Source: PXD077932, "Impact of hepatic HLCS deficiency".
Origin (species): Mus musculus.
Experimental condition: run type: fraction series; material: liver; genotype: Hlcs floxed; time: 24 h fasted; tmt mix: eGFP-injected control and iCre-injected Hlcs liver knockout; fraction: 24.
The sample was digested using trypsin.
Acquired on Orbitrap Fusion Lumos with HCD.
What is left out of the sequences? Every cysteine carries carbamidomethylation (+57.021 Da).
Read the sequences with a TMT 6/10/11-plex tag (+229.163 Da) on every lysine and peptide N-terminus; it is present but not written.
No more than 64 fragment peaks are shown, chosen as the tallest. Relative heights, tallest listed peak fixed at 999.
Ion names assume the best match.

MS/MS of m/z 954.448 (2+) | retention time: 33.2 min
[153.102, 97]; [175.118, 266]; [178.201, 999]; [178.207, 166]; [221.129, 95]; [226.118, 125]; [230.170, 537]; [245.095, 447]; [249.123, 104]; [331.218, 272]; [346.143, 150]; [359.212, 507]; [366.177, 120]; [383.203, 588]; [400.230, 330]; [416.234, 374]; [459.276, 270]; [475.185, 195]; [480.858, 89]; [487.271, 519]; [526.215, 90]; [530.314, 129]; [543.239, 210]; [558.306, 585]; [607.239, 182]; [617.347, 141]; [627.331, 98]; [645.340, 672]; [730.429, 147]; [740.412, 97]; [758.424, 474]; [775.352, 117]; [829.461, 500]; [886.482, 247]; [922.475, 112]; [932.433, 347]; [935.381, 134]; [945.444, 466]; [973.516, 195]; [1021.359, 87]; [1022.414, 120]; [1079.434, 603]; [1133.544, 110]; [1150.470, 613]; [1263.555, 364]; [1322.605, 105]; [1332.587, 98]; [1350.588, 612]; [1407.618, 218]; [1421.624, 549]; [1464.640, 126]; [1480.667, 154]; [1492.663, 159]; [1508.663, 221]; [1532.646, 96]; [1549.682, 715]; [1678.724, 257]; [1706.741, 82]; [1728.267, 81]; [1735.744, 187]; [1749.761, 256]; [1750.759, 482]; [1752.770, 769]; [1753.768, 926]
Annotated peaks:
m/z 175.118: y1
m/z 226.118: internal-PQ
m/z 230.170: tag ion
m/z 331.218: a1
m/z 359.212: b1
m/z 383.203: y3-NH3
m/z 400.230: y3
m/z 416.234: b2
m/z 459.276: a3
m/z 487.271: b3
m/z 530.314: a4
m/z 558.306: b4
m/z 617.347: a5
m/z 627.331: b5-H2O
m/z 645.340: b5
m/z 730.429: a6
m/z 740.412: b6-H2O
m/z 758.424: b6
m/z 775.352: y7
m/z 829.461: b7
m/z 886.482: b8
m/z 935.381: y8
m/z 945.444: precursor-H2O²⁺
m/z 973.516: b9
m/z 1022.414: y9
m/z 1079.434: y10
m/z 1133.544: b10
m/z 1150.470: y11
m/z 1263.555: y12
m/z 1322.605: a12
m/z 1332.587: b12-H2O
m/z 1350.588: b12
m/z 1407.618: b13
m/z 1421.624: y14
m/z 1480.667: a14
m/z 1492.663: y15
m/z 1508.663: b14
m/z 1532.646: y16-NH3
m/z 1549.682: y16
Rank 1: EGAASLAGSCGCGTPQR
How sure: 0.99
Alternatives: none found
Mods: only the fixed ones
Formula: C72[13C]4H127N24[15N]O28S2
Explained intensity: 65%
Backbone bonds with an ion: 14 of 16
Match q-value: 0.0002
Source protein: Formylglycine-generating enzyme (Sumf1, Q8R0F3)
Protein's organism: Mus musculus
Precursor neutral mass: 1906.881 Da